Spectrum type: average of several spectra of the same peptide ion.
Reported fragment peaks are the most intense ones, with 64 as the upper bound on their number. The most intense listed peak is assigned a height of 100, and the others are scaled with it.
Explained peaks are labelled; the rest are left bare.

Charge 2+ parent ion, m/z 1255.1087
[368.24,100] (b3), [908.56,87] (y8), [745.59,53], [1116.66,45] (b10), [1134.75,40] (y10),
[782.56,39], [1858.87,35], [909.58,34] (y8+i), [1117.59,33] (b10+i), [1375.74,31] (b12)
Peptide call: MVHNGIEYGDMQLIAEAYDVLK
Assignment confidence: 60%
Not ruled out: another sequence or form (confidence 40%)

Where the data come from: Taxonomy: Zea mays. Fragmented by HCD. Fragment m/z values are accurate only to about 0.5.